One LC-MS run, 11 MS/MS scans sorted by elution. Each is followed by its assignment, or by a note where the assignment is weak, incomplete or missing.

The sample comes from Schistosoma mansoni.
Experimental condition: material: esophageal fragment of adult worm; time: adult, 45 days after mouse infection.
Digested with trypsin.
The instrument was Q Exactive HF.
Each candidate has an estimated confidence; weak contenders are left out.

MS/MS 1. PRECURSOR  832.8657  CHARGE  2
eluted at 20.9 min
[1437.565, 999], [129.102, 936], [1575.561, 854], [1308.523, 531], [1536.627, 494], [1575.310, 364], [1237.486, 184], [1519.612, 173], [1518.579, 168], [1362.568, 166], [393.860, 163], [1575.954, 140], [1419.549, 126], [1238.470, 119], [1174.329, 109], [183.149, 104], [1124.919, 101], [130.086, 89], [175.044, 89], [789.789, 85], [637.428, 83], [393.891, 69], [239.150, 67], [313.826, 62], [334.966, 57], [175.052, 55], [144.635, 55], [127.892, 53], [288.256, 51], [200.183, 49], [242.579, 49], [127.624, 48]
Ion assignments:
- y10, 1237.486
- y11, 1308.523
- y12, 1437.565
- y13, 1536.627
- y1-H2O, 129.102
- y1-NH3, 130.086
- y12-H2O, 1419.549
- y13-NH3, 1519.612
Best match: KVEASETDEESYQK + a sodium ion in place of a proton (+21.982 Da) (site open)
Conf.: toss-up, 40%
Measured neutral mass: 1663.717 Da

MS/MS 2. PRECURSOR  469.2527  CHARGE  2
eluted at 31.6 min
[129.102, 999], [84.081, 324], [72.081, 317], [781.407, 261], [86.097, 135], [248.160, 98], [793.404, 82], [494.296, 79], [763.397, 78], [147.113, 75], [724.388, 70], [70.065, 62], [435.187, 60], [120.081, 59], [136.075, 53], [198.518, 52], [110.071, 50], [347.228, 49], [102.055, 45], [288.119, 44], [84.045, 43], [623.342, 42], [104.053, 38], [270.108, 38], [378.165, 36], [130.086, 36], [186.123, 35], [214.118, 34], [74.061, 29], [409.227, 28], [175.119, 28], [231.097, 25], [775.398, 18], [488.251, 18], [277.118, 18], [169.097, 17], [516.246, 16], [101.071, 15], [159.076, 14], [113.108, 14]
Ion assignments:
- y1, 147.113
- y2, 248.160
- y3, 347.228
- y4, 494.296
- y5, 623.342
- y6, 724.388
- y7, 781.407
- b2, 214.118
- y1-NH3, 130.086
- y7-H2O, 763.397
- a1, 129.102
- a2, 186.123
- internal-GT, 159.076
- internal-TE, 231.097
- internal-GTE-H2O, 270.108
- internal-EF, 277.118
- internal-GTE, 288.119
- internal-TEF, 378.165
- internal-GTEF, 435.187
- Imm-V, 72.081
- Imm-T, 74.061
- Imm-E-H2O, 84.045
- Imm-K-NH3, 84.081
- Imm-E, 102.055
- Imm-F, 120.081
Best match: [+57.0215]-VGTEFVTK
Conf.: very likely, 85%
Calculated monoisotopic mass: 936.4916 Da
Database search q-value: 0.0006
Measured neutral mass: 936.491 Da

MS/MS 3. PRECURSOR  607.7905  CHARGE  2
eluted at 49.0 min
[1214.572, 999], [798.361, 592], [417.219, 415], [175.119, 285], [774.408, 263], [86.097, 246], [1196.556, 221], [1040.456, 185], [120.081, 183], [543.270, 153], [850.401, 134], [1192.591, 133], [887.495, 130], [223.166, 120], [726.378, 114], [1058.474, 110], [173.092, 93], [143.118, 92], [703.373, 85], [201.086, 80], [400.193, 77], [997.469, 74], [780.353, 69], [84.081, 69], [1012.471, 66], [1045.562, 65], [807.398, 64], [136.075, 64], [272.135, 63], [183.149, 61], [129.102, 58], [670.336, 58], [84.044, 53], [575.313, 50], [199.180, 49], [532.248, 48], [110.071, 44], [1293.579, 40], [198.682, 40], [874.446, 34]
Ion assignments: none
Best match: not identified
Measured neutral mass: 1213.566 Da

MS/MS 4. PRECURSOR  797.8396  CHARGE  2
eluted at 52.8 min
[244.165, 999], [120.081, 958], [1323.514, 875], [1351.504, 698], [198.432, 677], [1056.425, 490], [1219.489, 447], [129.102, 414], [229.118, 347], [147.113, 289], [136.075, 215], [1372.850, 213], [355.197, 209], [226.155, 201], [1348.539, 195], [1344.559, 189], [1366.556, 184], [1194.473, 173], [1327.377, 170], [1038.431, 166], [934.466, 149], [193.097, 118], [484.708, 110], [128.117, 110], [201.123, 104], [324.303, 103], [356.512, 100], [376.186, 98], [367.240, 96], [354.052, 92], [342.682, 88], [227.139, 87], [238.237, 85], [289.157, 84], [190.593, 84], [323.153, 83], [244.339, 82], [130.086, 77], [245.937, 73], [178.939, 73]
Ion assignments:
- y1, 147.113
- y2, 244.165
- y9, 1056.425
- y10, 1219.489
- y11, 1366.556
- b2, 229.118
- b3, 376.186
- b11, 1351.504
- y1-H2O, 129.102
- y1-NH3, 130.086
- y2-H2O, 226.155
- y2-NH3, 227.139
- y3-H2O, 355.197
- y11-H2O, 1348.539
- a2, 201.123
- a11, 1323.514
- Imm-F, 120.081
- Imm-Y, 136.075
Best match: LDFYGDVC[+57.0215]TEEPK + a sodium ion in place of a proton (+21.982 Da) (site open)
Conf.: toss-up, 40%
Measured neutral mass: 1593.665 Da

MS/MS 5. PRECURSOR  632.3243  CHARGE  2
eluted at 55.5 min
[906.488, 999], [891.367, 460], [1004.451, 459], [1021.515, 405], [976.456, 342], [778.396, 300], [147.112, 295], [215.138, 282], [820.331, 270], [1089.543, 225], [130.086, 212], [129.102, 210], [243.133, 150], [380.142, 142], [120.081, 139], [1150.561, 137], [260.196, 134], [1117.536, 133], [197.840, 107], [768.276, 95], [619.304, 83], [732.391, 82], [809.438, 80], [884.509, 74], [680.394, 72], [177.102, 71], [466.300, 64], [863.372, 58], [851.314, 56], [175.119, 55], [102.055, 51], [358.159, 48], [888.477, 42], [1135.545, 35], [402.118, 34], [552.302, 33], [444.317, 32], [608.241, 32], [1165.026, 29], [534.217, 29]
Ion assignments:
- y1, 147.112
- y2, 260.196
- y4, 444.317
- y6, 680.394
- y7, 809.438
- y8, 906.488
- y9, 1021.515
- y10, 1150.561
- b2, 243.133
- b3, 358.159
- b7, 820.331
- b8, 891.367
- b9, 1004.451
- b10, 1117.536
- y1-H2O, 129.102
- y1-NH3, 130.086
- y8-H2O, 888.477
- a2, 215.138
- a8, 863.372
- a9, 976.456
- a10, 1089.543
- internal-PEVD[+21.9819]A, 534.217
- Imm-E, 102.055
Best match: LEDPEVDAILK with a sodium ion in place of a proton (+21.982 Da) (unlocalised)
Conf.: very likely, 90%
Measured neutral mass: 1262.634 Da

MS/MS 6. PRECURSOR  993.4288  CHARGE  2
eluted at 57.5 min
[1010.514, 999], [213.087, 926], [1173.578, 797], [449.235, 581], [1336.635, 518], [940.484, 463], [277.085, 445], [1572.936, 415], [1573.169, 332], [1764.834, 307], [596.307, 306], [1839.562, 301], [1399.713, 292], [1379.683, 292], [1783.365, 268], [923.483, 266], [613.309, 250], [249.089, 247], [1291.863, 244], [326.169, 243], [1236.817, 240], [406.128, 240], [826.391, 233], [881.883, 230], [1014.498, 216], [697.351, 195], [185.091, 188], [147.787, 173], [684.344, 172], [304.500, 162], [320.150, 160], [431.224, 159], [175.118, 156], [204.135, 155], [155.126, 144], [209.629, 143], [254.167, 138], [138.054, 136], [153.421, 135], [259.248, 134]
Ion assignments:
- y2, 204.135
- y5, 449.235
- y6, 596.307
- y7, 697.351
- y8, 826.391
- y10, 1010.514
- y11, 1173.578
- y12, 1336.635
- b2, 277.085
- b3, 406.128
- y5-H2O, 431.224
- b2-CH4SO, 213.087
- a2, 249.089
Best match: M[+15.9949]EENEYYAIETFGSTGK as its M+1 isotope
Conf.: near certain, 99%
Calculated monoisotopic mass: 1983.8408 Da
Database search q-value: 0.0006
Measured neutral mass: 1984.843 Da (M+1 peak)

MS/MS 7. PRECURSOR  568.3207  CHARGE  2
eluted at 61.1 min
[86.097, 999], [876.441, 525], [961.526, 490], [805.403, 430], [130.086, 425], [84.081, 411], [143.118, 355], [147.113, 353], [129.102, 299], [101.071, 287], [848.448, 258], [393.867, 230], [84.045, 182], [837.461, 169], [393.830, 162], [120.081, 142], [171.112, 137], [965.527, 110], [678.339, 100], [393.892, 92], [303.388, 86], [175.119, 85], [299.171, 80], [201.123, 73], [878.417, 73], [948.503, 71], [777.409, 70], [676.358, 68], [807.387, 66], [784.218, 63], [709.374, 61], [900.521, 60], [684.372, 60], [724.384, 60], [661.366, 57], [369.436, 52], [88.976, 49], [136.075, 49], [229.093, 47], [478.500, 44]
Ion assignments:
- y1, 147.113
- y6, 724.384
- y7, 837.461
- y8, 965.527
- b2, 171.112
- b3, 299.171
- b6, 676.358
- b7, 805.403
- b8, 876.441
- y1-H2O, 129.102
- y1-NH3, 130.086
- y8-NH3, 948.503
- a2, 143.118
- a7, 777.409
- a8, 848.448
- Imm-E-H2O, 84.045
- Imm-K-NH3, 84.081
- Imm-L/I, 86.097
- Imm-Q, 101.071
Best match: GLQLLEEAIK + a sodium ion in place of a proton (+21.982 Da) (site open)
Conf.: very likely, 90%
Measured neutral mass: 1134.627 Da

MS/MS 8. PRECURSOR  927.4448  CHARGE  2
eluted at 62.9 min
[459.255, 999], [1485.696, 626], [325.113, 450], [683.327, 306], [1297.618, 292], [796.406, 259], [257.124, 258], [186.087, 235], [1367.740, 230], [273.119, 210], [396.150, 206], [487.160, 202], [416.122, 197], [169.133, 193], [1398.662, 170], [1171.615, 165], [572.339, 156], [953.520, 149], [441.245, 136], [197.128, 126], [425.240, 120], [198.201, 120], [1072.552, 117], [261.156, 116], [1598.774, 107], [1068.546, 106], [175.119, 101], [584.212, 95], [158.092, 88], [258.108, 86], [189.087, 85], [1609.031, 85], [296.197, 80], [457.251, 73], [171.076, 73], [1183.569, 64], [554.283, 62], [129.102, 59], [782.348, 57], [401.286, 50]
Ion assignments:
- y2, 261.156
- y4, 459.255
- y5, 572.339
- y9, 1072.552
- y10, 1171.615
- y12, 1367.740
- b4, 416.122
- b5, 487.160
- b6, 584.212
- b8, 782.348
- y1-H2O, 129.102
- y4-H2O, 441.245
- a2, 171.076
- internal-PVV, 296.197
- internal-PVVE, 425.240
- internal-PVVEE, 554.283
- internal-PVVEEE, 683.327
Best match: TN[-17.0265]GC[+57.0215]APVVEEEIIPTNK
Conf.: likely, 70%
Measured neutral mass: 1852.875 Da

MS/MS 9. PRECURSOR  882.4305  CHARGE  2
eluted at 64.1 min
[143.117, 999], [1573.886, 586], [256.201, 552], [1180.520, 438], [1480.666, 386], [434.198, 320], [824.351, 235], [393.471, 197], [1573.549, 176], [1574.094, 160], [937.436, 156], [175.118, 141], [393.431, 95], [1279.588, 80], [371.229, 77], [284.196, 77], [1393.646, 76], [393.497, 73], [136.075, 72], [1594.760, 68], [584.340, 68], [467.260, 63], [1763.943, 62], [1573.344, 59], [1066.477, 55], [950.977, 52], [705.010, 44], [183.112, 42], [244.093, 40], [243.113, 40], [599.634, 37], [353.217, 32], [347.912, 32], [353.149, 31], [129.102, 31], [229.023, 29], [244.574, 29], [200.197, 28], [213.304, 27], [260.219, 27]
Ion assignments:
- y1, 175.118
- y4, 434.198
- y7, 824.351
- y8, 937.436
- y9, 1066.477
- y10, 1180.520
- y11, 1279.588
- y13, 1480.666
- b2, 284.196
- b3, 371.229
- b5, 584.340
- b3-H2O, 353.217
- b4-H2O, 467.260
- a1, 143.117
- a2, 256.201
- internal-NE, 244.093
Best match: [+57.0215]-ILSNVNEIFQDSGDR
Conf.: likely, 70%
Measured neutral mass: 1762.846 Da

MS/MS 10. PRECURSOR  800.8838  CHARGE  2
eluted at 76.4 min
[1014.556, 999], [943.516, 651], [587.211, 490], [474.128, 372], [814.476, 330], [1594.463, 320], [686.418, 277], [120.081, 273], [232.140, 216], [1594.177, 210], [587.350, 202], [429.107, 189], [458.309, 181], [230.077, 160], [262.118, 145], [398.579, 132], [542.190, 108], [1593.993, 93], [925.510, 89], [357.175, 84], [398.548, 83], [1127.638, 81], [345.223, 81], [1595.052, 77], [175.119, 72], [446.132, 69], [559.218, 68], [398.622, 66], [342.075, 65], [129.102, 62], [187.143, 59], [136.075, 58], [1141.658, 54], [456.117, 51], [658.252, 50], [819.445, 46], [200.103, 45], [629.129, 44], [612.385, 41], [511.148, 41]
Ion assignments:
- y1, 175.119
- y2, 232.140
- y3, 345.223
- y4, 458.309
- y5, 587.350
- y6, 686.418
- y7, 814.476
- y8, 943.516
- y9, 1014.556
- y10, 1127.638
- b4, 474.128
- b5, 587.211
- b6, 658.252
- y8-H2O, 925.510
- b3-H2O, 342.075
- b4-H2O, 456.117
- a4, 446.132
- a5, 559.218
- internal-DN, 230.077
- internal-EQV, 357.175
Best match: C[+39.9949]TDNLAEQVEILGR
Conf.: likely, 70%
Measured neutral mass: 1599.753 Da

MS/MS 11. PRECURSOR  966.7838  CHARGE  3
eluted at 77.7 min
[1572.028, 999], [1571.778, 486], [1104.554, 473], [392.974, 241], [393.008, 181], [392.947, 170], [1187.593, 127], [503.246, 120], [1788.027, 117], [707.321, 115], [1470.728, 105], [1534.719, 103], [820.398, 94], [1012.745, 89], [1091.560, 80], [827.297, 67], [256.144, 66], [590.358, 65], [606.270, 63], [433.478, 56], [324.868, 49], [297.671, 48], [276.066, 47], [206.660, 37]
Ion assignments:
- y5, 606.270
- y6, 707.321
- y7, 820.398
- y11, 1104.554
- y14, 1534.719
- b5, 503.246
- y12-CH4SO, 1187.593
- y14-CH4SO, 1470.728
Best match: TSSNIIFSN[+0.9840]GNLDPWM[+15.9949]GGGILTDQSEK
Conf.: toss-up, 50%
Alternative assignments: TSSNIIFSNGN[+0.9840]LDPWM[+15.9949]GGGILTDQSEK (long shot, 10%)
Measured neutral mass: 2897.330 Da